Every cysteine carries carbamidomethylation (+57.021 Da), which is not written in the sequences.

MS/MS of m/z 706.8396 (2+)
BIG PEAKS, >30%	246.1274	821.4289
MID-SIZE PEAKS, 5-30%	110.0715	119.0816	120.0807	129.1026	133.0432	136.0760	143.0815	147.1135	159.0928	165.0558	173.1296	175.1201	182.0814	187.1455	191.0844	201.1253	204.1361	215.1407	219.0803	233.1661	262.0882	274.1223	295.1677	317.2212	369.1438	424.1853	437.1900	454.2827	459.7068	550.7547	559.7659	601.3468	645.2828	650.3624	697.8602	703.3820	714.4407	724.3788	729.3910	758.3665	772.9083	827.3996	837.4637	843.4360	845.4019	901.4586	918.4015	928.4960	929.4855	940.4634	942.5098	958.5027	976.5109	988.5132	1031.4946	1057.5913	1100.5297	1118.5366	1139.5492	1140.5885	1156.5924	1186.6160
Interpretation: CIYCIHALSLY
Match confidence: 99%
Mods: only the fixed ones; Monoisotopic mass: 1411.6628 Da; Explained intensity: 41%; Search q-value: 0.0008; Precursor neutral mass: 1411.665 Da; Cleavage: one end was not made by the enzyme
Assignments: H immonium 110.07, a1 133.04, Y immonium 136.08, y1 182.08, a2 246.13, b2 274.12, y2 295.17, b6^2 424.19, b3 437.19, b7^2 459.71, b9-18^2 550.75, b9^2 559.77, y6 703.38, b7 918.40, y8-18 958.50, y8 976.51, b8 1031.49, b9-18 1100.53, b9 1118.54, y9 1139.55

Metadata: Sampled organism(s): Mus musculus. Sample details: material: primary myoblasts; genotype: floxed control (Tnf flox); time: 2 days differentiation; extract: cytoplasmic protein fraction. The proteins were cleaved with trypsin. The measurements used Orbitrap Exploris 480 as the mass spectrometer and HCD for fragmentation.